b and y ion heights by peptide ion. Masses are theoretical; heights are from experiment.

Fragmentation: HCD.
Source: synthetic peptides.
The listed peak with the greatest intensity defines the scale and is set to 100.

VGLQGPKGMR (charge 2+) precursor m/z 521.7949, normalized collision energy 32
157.097,8.0 b2;
175.119,20.0 y1;
270.181,14.0 b3;
294.668,2.0 y5++;
306.159,2.0 y2;
323.179,6.0 y6++;
363.181,14.0 y3;
387.208,20.0 y7++;
398.240,4.0 b4;
443.750,36.0 y8++;
455.261,3.0 b5;
472.261,92.0 y9++;
491.276,3.0 y4;
588.329,31.0 y5;
645.350,100.0 y6;
680.409,1.0 b7;
773.409,43.0 y7;
868.471,3.0 b9;
886.493,6.0 y8;
943.514,10.0 y9

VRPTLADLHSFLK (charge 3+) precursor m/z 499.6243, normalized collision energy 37
147.113,32.0 y1;
256.177,16.0 b2;
260.197,14.0 y2;
284.184,1.0 b5++;
316.182,24.0 y5++;
319.703,3.0 b6++;
372.724,8.0 y6++;
377.216,2.0 b7++;
407.265,8.0 y3;
430.237,1.0 y7++;
454.277,24.0 b4;
494.297,28.0 y4;
502.288,22.0 b9++;
545.804,26.0 b10++;
567.361,20.0 b5;
619.338,3.0 b11++;
631.356,15.0 y5;
638.398,8.0 b6;
744.440,4.0 y6;
753.425,100.0 b7;
859.467,4.0 y7;
866.509,34.0 b8;
930.504,3.0 y8

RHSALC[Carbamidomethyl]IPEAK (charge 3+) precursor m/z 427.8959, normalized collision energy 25
147.113,3.0 y1;
147.587,2.0 b2++;
191.103,6.0 b3++;
218.150,25.0 y2;
222.626,10.0 y4++;
226.622,17.0 b4++;
279.168,2.0 y5++;
283.164,10.0 b5++;
294.167,5.0 b2;
347.193,2.0 y3;
359.184,5.0 y6++;
363.179,43.0 b6++;
381.199,4.0 b3;
415.726,4.0 y7++;
419.721,6.0 b7++;
444.245,100.0 y4;
452.236,43.0 b4;
532.769,2.0 b9++;
557.329,22.0 y5;
565.320,27.0 b5;
717.360,31.0 y6;
725.351,28.0 b6;
830.444,7.0 y7;
838.435,8.0 b7

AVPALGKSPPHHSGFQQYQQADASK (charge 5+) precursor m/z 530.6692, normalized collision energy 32
147.113,21.0 y1;
171.113,75.3 b2;
234.145,30.9 y2;
246.127,3.7 y5++;
268.166,2.5 b3;
305.182,39.5 y3;
310.156,3.7 y6++;
339.203,9.9 b4;
374.185,4.9 y7++;
420.209,40.7 y4;
455.717,6.2 y8++;
491.246,76.6 y5;
619.305,100.0 y6;
640.349,2.5 b13++;
733.351,2.5 y20+++;
742.394,4.9 b15++;
747.363,64.2 y7;
806.423,8.6 b16++;
870.452,3.7 b17++;
910.427,33.3 y8;
963.448,2.5 y17++;
1038.485,4.9 y9;
1289.643,2.5 y24++

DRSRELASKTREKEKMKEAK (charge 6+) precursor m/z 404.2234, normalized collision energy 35
147.113,34.0 y1;
215.442,2.0 b5+++;
218.150,34.0 y2;
258.138,20.0 b4++;
272.135,3.0 b2;
303.668,4.0 y5++;
322.659,100.0 b5++;
347.193,17.0 y3;
379.201,85.0 b6++;
382.207,3.0 b10+++;
414.720,40.0 b7++;
426.240,6.0 y10+++;
432.236,10.0 y7++;
434.241,7.0 b11+++;
458.236,27.0 b8++;
459.922,37.0 y11+++;
475.287,16.0 y4;
477.255,13.0 b12+++;
496.284,4.0 y8++;
502.620,11.0 y12+++;
519.953,17.0 b13+++;
522.283,13.0 b9++;
531.631,17.0 y13+++;
555.310,6.0 y14+++;
562.968,13.0 b14+++;
572.807,5.0 b10++;
605.666,9.0 b15+++;
606.328,11.0 y5;
649.346,5.0 b16+++;
689.380,9.0 y11++;
715.379,4.0 b12++

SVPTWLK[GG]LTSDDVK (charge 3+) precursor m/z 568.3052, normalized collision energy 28
147.113,6.0 y1;
187.108,20.0 b2;
246.181,16.0 y2;
332.661,1.0 y6++;
361.208,3.0 y3;
476.235,3.0 y4;
510.272,6.0 y8++;
563.267,18.0 y5;
566.814,2.0 y9++;
659.854,9.0 y10++;
664.315,28.0 y6;
710.378,4.0 y11++;
758.904,100.0 y12++;
777.399,19.0 y7;
1019.537,8.0 y8;
1132.621,5.0 y9;
1318.700,4.0 y10

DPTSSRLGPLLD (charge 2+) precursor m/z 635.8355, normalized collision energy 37
134.045,14.0 y1;
213.087,46.0 b2;
247.129,60.0 y2;
314.135,31.0 b3;
322.654,4.0 b6++;
401.167,5.0 b4;
407.706,31.0 b8++;
456.233,30.0 b9++;
457.266,11.0 y4;
512.775,6.0 b10++;
514.287,4.0 y5;
578.322,4.0 y11++;
644.300,16.0 b6;
757.384,7.0 b7;
783.472,9.0 y7;
814.405,75.0 b8;
870.504,41.0 y8;
911.458,3.0 b9;
957.536,100.0 y9;
1024.542,64.0 b10;
1058.584,74.0 y10

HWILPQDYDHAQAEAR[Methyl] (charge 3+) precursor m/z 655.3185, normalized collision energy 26
189.135,2.0 y1;
260.172,12.0 y2;
324.146,41.0 b2;
398.707,9.0 y7++;
437.230,9.0 b3;
456.220,2.0 y8++;
460.251,4.0 y4;
537.752,8.0 y9++;
550.314,14.0 b4;
588.310,9.0 y5;
595.265,2.0 y10++;
653.304,7.0 b10++;
659.347,11.0 y6;
688.823,4.0 b11++;
707.821,100.0 y12++;
752.852,2.0 b12++;
764.363,37.0 y13++;
788.371,2.0 b13++;
796.406,5.0 y7;
820.905,55.0 y14++;
852.892,10.0 b14++;
890.452,5.0 b7;
911.433,4.0 y8;
913.945,28.0 y15++;
1074.496,2.0 y9;
1168.542,5.0 b9;
1189.523,2.0 y10;
1414.635,4.0 y12

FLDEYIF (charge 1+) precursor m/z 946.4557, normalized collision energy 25
261.160,11.0 b2;
279.170,8.0 y2;
376.187,32.0 b3;
505.229,47.0 b4;
668.293,100.0 b5;
781.377,33.0 b6

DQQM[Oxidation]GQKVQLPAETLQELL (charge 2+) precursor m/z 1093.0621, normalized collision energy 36
132.102,27.0 y1;
244.093,50.0 b2;
245.186,33.0 y2;
372.151,62.0 b3;
374.229,9.0 y3;
502.287,20.0 y4;
519.187,47.0 b4;
530.248,10.0 b9++;
576.208,17.0 b5;
586.790,19.0 b10++;
615.371,3.0 y5;
635.316,8.0 b11++;
670.835,9.0 b12++;
704.267,41.0 b6;
735.356,14.0 b13++;
785.880,14.0 b14++;
832.362,14.0 b7;
842.422,4.0 b15++;
906.451,3.0 b16++;
931.430,39.0 b8;
970.973,8.0 b17++;
1013.551,25.0 y9;
1059.489,40.0 b9;
1126.635,4.0 y10;
1172.573,100.0 b10

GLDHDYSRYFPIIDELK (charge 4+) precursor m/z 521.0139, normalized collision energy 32
147.113,10.0 y1;
171.113,2.0 b2;
260.197,15.0 y2;
309.179,3.0 y5++;
389.239,5.0 y3;
423.199,2.0 b4;
472.715,8.0 b8++;
504.266,31.0 y4;
538.226,3.0 b5;
554.246,38.0 b9++;
617.350,46.0 y5;
627.781,100.0 b10++;
637.648,1.0 y15+++;
676.307,21.0 b11++;
730.435,3.0 y6;
732.849,10.0 b12++;
1107.485,2.0 b9;
1254.554,2.0 b10